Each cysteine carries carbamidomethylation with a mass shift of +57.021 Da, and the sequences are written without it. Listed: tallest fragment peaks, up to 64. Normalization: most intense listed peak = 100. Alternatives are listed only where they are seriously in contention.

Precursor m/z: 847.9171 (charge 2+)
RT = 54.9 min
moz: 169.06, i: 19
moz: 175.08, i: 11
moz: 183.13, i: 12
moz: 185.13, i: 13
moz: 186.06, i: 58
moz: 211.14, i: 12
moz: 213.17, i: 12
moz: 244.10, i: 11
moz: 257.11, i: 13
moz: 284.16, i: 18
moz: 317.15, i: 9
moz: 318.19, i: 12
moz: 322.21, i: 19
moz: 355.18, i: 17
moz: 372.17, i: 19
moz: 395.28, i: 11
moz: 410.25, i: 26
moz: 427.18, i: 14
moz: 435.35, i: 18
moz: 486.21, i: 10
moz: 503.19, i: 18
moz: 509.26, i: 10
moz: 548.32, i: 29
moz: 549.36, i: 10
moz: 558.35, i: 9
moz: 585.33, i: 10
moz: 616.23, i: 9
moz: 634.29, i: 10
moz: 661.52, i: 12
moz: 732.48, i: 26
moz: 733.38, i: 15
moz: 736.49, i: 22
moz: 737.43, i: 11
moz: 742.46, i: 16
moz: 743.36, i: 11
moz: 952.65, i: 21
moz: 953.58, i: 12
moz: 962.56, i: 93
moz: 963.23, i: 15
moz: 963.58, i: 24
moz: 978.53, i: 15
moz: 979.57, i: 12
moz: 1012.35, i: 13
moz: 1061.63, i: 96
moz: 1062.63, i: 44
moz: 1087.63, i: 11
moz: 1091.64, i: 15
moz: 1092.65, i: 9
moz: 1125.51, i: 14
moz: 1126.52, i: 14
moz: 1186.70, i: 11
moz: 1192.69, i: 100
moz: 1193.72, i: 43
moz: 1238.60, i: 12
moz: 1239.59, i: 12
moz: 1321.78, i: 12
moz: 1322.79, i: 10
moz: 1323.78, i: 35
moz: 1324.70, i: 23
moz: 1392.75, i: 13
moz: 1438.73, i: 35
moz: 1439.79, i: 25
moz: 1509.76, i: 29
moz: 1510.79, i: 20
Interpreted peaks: 175.08 [y1], 322.21 [y2], 435.35 [y3], 548.32 [y4], 661.52 [y5], 732.48 [y6], 962.56 [y8], 1061.63 [y9], 1192.69 [y10], 1323.78 [y11], 1438.73 [y12], 1509.76 [y13], 186.06 [b2], 257.11 [b3], 372.17 [b4], 503.19 [b5], 634.29 [b6], 963.23 [b9], 169.06 [b2-NH3], 355.18 [b4-NH3], 486.21 [b5-NH3], 616.23 [b6-H2O], 549.36 [y4 isotope], 1062.63 [y9 isotope], 1193.72 [y10 isotope], 1324.70 [y11 isotope], 1439.79 [y12 isotope], 1510.79 [y13 isotope]
Proposed sequence: GQADMMVDDAILLFR [0.99]
Error: +1.7 ppm | Cleavages seen: 12 of 14 | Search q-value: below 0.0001 | From protein: DUF83 domain-containing protein (Nmar_1701, A9A2S0) | Position in protein: 90-104 | Species: Nitrosopumilus maritimus

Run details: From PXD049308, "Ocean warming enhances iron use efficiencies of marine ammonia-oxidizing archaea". The sample was prepared from Nitrosopumilus maritimus SCM1. Experimental condition: strain: SCM1; material: whole cells; medium: trace metal clean medium with 1 mM ammonia. Protease for the digest: trypsin. The instrument in this experiment was Orbitrap Fusion. The fragment scans are low resolution (about ±0.5 m/z).